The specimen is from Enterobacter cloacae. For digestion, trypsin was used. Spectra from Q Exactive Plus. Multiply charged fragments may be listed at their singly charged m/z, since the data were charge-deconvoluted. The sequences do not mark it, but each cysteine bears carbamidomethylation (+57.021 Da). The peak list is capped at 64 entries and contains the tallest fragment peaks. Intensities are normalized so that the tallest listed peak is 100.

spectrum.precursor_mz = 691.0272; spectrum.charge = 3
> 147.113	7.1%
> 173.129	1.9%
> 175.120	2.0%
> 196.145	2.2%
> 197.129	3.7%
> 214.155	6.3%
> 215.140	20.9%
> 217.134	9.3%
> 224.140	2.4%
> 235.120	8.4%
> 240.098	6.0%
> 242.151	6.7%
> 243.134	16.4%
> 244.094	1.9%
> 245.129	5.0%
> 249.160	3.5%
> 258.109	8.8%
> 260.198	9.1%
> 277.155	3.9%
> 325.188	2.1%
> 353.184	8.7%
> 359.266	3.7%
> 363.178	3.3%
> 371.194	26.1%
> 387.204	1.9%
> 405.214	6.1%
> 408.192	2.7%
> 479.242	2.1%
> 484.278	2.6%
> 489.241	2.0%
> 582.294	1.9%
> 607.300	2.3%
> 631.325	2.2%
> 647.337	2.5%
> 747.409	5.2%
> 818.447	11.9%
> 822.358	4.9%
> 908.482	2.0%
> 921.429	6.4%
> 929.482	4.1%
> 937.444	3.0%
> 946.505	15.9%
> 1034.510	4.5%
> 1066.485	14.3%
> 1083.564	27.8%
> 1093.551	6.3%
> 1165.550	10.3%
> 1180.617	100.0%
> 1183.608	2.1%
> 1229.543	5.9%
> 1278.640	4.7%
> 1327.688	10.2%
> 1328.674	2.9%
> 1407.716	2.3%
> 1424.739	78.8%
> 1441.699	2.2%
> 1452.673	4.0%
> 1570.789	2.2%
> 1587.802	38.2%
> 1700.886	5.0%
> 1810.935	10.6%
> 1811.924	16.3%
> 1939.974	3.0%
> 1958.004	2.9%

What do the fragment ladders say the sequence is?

For precursor m/z 691.0272 and charge 3+: neutral mass 2070.060 Da.

y series, read from the C-terminus, starting from water plus a proton (19.018):
y1 147.113: +128.095 = K
y2 260.198: +113.085 = L/I
y3 359.266: +99.068 = V
y ion 747.409: +388.143 = an unread stretch
y ion 818.447: +71.038 = A
y ion 946.505: +128.058 = Q
y ion 1083.564: +137.059 = H
y ion 1180.617: +97.053 = P
y ion 1327.688: +147.071 = F
y ion 1424.739: +97.051 = P
y ion 1587.802: +163.063 = Y
y ion 1700.886: +113.084 = L/I
y ion 1958.004: +257.118 = possibly A + W, or E + K, or E + Q (order not shown)
MH+ - last y ion: 113.06 = L/I

b ions in order from the N-terminus, measured from a proton (1.007):
b2 243.134: +242.127 = possibly E + L/I, or K + N (order not shown)
b3 371.194: +128.060 = Q
b4 484.278: +113.084 = L/I
b5 647.337: +163.059 = Y

Between the cleavages of b 243.134 and y 1958.004, by the precursor mass: 129.06 = E

Together the steps give LEQLYPFPHQA[388.143]VLK, with each open stretch written as its mass. Leu and Ile weigh the same, so both are written L.

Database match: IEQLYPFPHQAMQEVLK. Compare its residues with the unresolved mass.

MQE weighs 388.142, for the gap of 388.143.
The peptide's calculated mass is 2070.061 Da.

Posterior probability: 0.99
Peak annotations:
- y1, 147.113
- y2, 260.198
- y3, 359.266
- y6, 747.409
- y7, 818.447
- y8, 946.505
- y9, 1083.564
- y10, 1180.617
- y11, 1327.688
- y12, 1424.739
- y13, 1587.802
- y14, 1700.886
- y16, 1958.004
- b2, 243.134
- b3, 371.194
- b4, 484.278
- b5, 647.337
- y8-17, 929.482
- y10-17^2, 582.294
- y12-17, 1407.716
- y13-17, 1570.789
- y15-18, 1810.935
- y15-17, 1811.924
- y16-18, 1939.974
- b3-18, 353.184
- a2, 215.140
- int. QL-28, 214.155
- int. PF-28, 217.134
- int. PH, 235.120
- int. EQ-18, 240.098
- int. QL, 242.151
- int. PF, 245.129
- int. LY-28, 249.160
- int. EQ, 258.109
- int. LY, 277.155
- int. PHQ, 363.178
- int. QLY, 405.214
- int. YPF, 408.192
- int. PFPH, 479.242
- int. PFPHQ, 607.300